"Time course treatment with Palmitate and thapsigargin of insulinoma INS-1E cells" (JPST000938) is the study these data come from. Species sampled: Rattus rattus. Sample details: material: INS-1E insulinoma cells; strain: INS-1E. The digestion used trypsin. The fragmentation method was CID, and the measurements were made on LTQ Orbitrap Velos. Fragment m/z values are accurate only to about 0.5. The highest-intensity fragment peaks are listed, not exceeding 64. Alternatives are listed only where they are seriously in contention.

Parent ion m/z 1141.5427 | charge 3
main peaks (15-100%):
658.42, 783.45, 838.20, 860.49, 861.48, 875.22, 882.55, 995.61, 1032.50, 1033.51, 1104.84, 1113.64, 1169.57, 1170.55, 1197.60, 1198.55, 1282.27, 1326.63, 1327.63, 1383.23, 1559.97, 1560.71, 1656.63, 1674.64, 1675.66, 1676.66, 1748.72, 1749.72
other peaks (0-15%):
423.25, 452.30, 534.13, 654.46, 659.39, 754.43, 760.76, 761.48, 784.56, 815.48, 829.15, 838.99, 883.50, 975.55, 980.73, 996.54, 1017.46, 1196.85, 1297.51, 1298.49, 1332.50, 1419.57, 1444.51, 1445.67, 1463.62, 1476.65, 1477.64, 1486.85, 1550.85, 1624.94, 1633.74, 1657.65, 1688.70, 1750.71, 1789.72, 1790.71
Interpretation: (itraq8)-FW(ox)EVISDEHGIDPTGSYHGDSDLQLER, 90%
Monoisotopic mass: 3421.6005 Da | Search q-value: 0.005 | Neutral mass: 3421.606 Da
Fragment assignments: 1674.64 -> y15; 1748.72 -> b12; 1675.66 -> y15 M+1; 875.22 -> b12^2; 838.20 -> y15^2; 860.49 -> y7; 1749.72 -> b12 M+1; 1197.60 -> b7; 658.42 -> y5; 1032.50 -> y9; 1169.57 -> y10; 882.55 -> b4; 1033.51 -> y9 M+1; 1198.55 -> b7 M+1; 1326.63 -> b8; 995.61 -> b5; 783.45 -> b3; 1560.71 -> b25^2 or y14-17; 861.48 -> y7 M+1; 1282.27 -> b20^2; 1383.23 -> b22^2; 1327.63 -> b8 M+1; 1113.64 -> y20^2; 1170.55 -> y10 M+1; 659.39 -> y5 M+1; 883.50 -> b4 M+1; 1332.50 -> y11; 1789.72 -> y16; 980.73 -> y18^2; 1476.65 -> y13; 654.46 -> b2; 452.30 -> b1; 1633.74 -> b11; 1790.71 -> y16 M+1; 1624.94 -> b26^2; 1463.62 -> b9; 996.54 -> b5 M+1; 975.55 -> y8; 784.56 -> b3 M+1; 1419.57 -> y12